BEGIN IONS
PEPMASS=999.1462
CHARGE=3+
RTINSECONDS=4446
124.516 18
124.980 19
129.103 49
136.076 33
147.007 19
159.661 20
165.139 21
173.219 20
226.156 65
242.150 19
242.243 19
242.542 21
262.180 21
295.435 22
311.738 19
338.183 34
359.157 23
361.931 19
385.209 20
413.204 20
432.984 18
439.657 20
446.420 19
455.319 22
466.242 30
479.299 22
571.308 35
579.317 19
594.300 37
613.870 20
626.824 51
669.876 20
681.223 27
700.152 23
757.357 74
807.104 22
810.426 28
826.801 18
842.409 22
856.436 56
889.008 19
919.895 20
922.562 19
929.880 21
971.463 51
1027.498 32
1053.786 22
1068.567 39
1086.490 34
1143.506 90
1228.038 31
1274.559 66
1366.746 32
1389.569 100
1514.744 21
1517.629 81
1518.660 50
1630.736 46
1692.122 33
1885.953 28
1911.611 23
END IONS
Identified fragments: 1389.57 y11 | 1143.51 y9 | 1517.63 y12 | 757.36 y5 | 1274.56 y10 | 226.16 b2 | 856.44 y6 | 971.46 y7 | 626.82 b12++ | 1630.74 y13 | 594.30 y4 | 338.18 y2 | 1086.49 y8 | 136.08 Y immonium | 466.24 y3 | 359.16 int. TQE | 479.30 b5 | 242.15 int. QL
First choice: PKPGVMTQEVGQLLQDMGDDVYQQYR (0.99)
Monoisotopic mass: 2994.4215 Da | Precursor error: -1.6 ppm | Intensity explained: 47% | Backbone bonds with an ion: 15 of 25 | Source protein: E3 ubiquitin-protein ligase HUWE1 (HUWE1, Q7Z6Z7) | Position in protein: 1967-1992 | Neutral mass: 2994.417 Da

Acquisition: Taxonomy: Homo sapiens. The sample: clinical group: histologically normal; time: fetal; material: ovary; extract: basic reversed-phase peptide fractionation; method: basic reversed-phase fractionation, LTQ Orbitrap Elite; fraction: 21. Ion dissociation was performed by HCD.